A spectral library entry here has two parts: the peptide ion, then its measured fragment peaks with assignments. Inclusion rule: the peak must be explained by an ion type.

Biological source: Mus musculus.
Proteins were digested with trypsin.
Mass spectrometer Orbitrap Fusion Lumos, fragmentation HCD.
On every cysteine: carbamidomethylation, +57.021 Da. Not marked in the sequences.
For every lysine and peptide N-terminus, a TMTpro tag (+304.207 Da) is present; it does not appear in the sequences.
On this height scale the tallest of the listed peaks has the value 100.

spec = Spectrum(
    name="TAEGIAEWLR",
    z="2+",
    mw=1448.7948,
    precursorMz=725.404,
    peaks=[(158.092, 16, "y1-17"), (159.092, 100, "Imm-W"), (175.119, 84, "y1"), (201.087, 14, "int AE"), (271.176, 21, "y2-17"), (288.203, 13, "y2"), (305.214, 62, "intact tag"), (406.262, 26, "b1"), (457.255, 20, "y3-17"), (474.282, 67, "y3"), (606.341, 26, "b3"), (663.362, 49, "b4"), (776.446, 36, "b5"), (844.466, 77, "y7"), (847.483, 29, "b6"), (976.525, 51, "b7"), (1044.544, 30, "y9")]
)
Match confidence: confident

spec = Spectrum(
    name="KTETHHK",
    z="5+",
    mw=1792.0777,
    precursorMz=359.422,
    peaks=[(110.071, 52, "Imm-H"), (239.113, 14, "int TH"), (275.125, 8, "int HH"), (294.693, 35, "y2(2+)"), (305.214, 100, "intact tag"), (363.222, 8, "y3(2+)"), (369.261, 44, "b1(2+)"), (410.780, 5, "b2-18(2+)"), (413.746, 5, "y4(2+)"), (419.785, 5, "b2(2+)"), (451.319, 58, "y1"), (469.262, 6, "y5-18(2+)"), (588.378, 37, "y2")]
)
Match confidence: confident

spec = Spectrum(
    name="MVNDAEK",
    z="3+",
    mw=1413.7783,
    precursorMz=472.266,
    peaks=[(214.118, 6, "int VN"), (230.077, 10, "int ND"), (281.679, 8, "y2-18(2+)"), (305.214, 24, "intact tag"), (329.145, 5, "int VND"), (408.260, 14, "a1"), (436.254, 100, "b1"), (451.320, 94, "y1"), (507.328, 5, "a2"), (535.323, 48, "b2"), (562.351, 15, "y2-18"), (580.362, 48, "y2"), (649.365, 22, "b3"), (651.399, 7, "y3"), (747.366, 10, "b4-17"), (764.392, 50, "b4"), (835.429, 4, "b5")]
)
Match confidence: confident